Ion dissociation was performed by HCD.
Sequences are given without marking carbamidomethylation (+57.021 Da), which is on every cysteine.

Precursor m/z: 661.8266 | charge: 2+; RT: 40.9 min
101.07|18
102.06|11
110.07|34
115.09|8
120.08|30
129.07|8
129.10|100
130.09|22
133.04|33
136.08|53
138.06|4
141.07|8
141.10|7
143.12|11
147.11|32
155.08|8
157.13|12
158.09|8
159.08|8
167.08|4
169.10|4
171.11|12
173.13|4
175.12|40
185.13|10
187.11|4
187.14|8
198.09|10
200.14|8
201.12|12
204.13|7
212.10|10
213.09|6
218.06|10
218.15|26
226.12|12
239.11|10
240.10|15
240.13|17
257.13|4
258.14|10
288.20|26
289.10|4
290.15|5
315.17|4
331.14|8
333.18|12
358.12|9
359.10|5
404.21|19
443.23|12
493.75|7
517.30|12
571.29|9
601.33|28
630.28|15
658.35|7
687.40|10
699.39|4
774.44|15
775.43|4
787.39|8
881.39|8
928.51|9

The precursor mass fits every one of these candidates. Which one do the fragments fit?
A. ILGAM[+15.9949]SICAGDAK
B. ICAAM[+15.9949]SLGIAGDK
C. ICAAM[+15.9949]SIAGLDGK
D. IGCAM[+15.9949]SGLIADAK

Candidate D, IGCAM[+15.9949]SGLIADAK.

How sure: confident
Fragment ions:
129.10	y1-H2O
130.09	y1-NH3
133.04	immonium C(cam)
143.12	a2
147.11	y1
171.11	b2
200.14	y2-H2O
201.12	y2-NH3
218.15	y2
240.13	internal SGL-H2O
258.14	internal SGL
289.10	internal GCA
315.17	y3-H2O
331.14	b3
333.18	y3
404.21	y4
517.30	y5
687.40	y7
774.44	y8
928.51	y10-CH4SO